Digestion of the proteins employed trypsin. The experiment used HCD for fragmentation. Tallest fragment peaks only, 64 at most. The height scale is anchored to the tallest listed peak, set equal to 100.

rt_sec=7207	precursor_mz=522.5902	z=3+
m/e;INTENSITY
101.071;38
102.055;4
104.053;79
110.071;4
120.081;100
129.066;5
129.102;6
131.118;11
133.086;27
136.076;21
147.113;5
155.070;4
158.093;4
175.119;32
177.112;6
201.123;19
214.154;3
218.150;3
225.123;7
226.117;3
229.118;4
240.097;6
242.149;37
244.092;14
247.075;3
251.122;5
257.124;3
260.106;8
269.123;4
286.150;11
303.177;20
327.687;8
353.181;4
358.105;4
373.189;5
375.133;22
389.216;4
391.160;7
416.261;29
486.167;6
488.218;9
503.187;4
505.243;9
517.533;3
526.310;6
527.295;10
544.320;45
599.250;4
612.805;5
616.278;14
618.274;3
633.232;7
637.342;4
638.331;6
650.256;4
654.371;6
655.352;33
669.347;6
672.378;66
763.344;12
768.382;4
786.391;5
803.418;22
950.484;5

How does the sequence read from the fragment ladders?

The precursor ion at m/z 522.5902 carries charge 3+, so its neutral mass is 1564.749 Da.

y ions, from the C-terminus, starting at water plus a proton (19.018):
y1 175.119: +156.101 = R
y2 303.177: +128.058 = Q
y3 416.261: +113.084 = L/I
y4 544.320: +128.059 = Q
y5 672.378: +128.058 = Q
y6 803.418: +131.040 = M
y7 950.484: +147.066 = F
From: last y ion; to: whole peptide (MH+); difference: 615.27 = residues not identified by this step

b ions: N-terminus first, starting mass one proton (1.007):
b2 242.149: +241.142 = a gap consistent with L/I + Q
b3 373.189: +131.040 = M
b4 488.218: +115.029 = D
b5 616.278: +128.060 = Q
b6 763.344: +147.066 = F

Together the steps give <gap 241.142>MDQFMQQLQR, with each open stretch written as its mass. Mass does not tell L from I, so L stands for either.

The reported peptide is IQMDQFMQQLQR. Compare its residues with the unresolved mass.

241.142 Da is IQ, whose residues add up to 241.143.
Whole peptide: calculated 1564.749 Da, measured 1564.749.

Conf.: 99%
Assignments: 101.071 (imm Q), 104.053 (imm M), 120.081 (imm F), 158.093 (y1-NH3), 175.119 (y1), 214.154 (a2), 225.123 (b2-NH3), 242.149 (b2), 244.092 (internal DQ), 247.075 (internal MD), 257.124 (internal QQ), 260.106 (internal QM), 286.150 (y2-NH3), 303.177 (y2), 373.189 (b3), 375.133 (internal QMD), 391.160 (internal DQF), 416.261 (y3), 488.218 (b4), 503.187 (internal QMDQ), 526.310 (y4-H2O), 527.295 (y4-NH3), 544.320 (y4), 599.250 (b5-NH3), 616.278 (b5), 655.352 (y5-NH3), 672.378 (y5), 763.344 (b6), 786.391 (y6-NH3), 803.418 (y6), 950.484 (y7)